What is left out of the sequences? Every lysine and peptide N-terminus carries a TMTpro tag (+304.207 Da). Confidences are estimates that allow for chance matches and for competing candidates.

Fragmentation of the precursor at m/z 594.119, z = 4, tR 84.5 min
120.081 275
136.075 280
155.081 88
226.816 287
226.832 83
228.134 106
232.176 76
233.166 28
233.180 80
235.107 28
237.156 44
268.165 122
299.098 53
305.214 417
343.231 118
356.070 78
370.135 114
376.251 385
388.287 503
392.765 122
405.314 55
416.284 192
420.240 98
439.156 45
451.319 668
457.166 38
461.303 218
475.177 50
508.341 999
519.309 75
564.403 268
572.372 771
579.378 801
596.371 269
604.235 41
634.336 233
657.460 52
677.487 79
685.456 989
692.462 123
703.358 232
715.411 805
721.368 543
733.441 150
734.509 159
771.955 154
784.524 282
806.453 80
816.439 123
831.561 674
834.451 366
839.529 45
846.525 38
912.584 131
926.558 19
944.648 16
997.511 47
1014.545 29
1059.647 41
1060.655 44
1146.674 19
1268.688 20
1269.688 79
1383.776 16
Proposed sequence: DVDSIYKIPGLLK (prob. 0.99)
Molecular formula: C92[13C]21H188N18[15N]6O29 | Monoisotopic mass: 2372.4501 Da | Intensity explained: 42% | Cleavages seen: 12 of 12 | Observed mass: 2372.447 Da | Residues whose order the peaks leave open: none
Annotation: y1 at 451.32, y2 at 564.40, y3 at 677.49, y4 at 734.51, y5 at 831.56, y5^2+ at 416.28, y6 at 944.65, b1 at 420.24, b2 at 519.31, b3 at 634.34, b4 at 721.37, b5 at 834.45, b6 at 997.51, b7^2+ at 715.41, b8^2+ at 771.96, b4-H2O at 703.36, b5-H2O at 816.44, a5 at 806.45, IPG internal at 268.17, Imm-Y at 136.08, tag ion at 305.21

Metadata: The peptides result from digestion with trypsin. The peptides were measured on Orbitrap Fusion Lumos.